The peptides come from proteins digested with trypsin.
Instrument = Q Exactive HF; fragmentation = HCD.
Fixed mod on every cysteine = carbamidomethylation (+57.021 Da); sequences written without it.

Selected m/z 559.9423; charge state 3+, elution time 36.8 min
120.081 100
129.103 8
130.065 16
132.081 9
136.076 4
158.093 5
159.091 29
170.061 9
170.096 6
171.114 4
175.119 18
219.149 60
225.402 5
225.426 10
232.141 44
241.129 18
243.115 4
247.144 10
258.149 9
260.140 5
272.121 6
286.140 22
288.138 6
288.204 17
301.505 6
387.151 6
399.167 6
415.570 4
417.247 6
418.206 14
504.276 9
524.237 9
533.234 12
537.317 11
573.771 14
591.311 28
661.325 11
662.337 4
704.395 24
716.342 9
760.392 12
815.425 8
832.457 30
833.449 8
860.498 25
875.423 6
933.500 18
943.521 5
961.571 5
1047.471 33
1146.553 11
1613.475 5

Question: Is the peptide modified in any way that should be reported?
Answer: No modification to report.

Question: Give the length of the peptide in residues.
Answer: Its length is 16 residues.

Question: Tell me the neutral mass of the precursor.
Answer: Using (m/z − 1.00728) × 3, the mass is 1676.805 Da.

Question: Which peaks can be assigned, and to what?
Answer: 120.081 [Imm-F], 219.149 [a2], 232.141 [y2], 1047.471 [y10], 286.140 [internal DGI], 175.119 [y1], 418.206 [y4], 573.771 [y11^2], 533.234 [y5], 760.392 [y7], 661.325 [y6], 1146.553 [y11], 247.144 [b2], 524.237 [y10^2], 716.342 [y14^2], 875.423 [y8], 387.151 [internal VGDD], 158.093 [y1-NH3], 171.114 [internal GI]

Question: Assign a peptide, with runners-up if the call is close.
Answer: {"FVDGIVGDDVKDADGR": "99%"}

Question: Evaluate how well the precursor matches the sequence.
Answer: By calculation the m/z is 559.9408, which means an error of +2.7 ppm.